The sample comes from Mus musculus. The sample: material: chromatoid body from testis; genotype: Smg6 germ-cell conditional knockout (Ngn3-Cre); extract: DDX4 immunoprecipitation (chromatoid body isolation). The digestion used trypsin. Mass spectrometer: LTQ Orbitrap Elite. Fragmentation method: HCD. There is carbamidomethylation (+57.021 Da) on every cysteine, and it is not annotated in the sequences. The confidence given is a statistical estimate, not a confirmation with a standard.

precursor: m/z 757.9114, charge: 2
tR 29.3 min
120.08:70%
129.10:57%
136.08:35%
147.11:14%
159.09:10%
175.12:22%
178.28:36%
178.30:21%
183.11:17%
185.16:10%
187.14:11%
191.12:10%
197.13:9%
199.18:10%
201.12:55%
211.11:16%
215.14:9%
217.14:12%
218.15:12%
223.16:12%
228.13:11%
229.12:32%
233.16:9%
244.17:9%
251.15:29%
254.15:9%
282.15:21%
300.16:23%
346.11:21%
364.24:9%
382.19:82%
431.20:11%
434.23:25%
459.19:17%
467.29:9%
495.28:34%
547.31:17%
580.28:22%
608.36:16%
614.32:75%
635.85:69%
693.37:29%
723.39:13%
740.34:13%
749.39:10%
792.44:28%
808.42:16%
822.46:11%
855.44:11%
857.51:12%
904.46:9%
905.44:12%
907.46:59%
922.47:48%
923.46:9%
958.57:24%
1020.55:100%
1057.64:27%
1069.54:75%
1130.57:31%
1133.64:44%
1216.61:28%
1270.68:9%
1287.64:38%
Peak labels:
y1: 175.12
y6: 580.28
y7: 693.37
y8: 792.44
y9: 907.46
y10: 1020.55
y11: 1133.64
y12: 1270.68
y12^2: 635.85
b3: 382.19
b4: 495.28
b5: 608.36
b6: 723.39
b7: 822.46
a2: 217.14
parent-NH3^2: 749.39
int. IGG: 228.13
int. LHL: 364.24
Imm-F: 120.08
Candidates, best first:
* MLHLLDVIGGSFGR | very high
Modifications: none
Chemical formula: C68H111N19O18S
Precursor mass error: +0.5 ppm
Share of listed intensity explained: 39%
Backbone bonds with an ion: 8 of 13
Measured neutral mass: 1513.808 Da
Order taken from the database: M1-L2, G9-G13
Further peaks fit a co-eluting peptide: EVAFFNNFLTDAK, charge 2, m/z 758.38; its peaks: y1 147.11, y2 218.15, b2 229.12, b3 300.16, y4 434.23, y5 547.31, y7 808.42, y8 922.47, y9 1069.54, y10 1216.61, y11 1287.64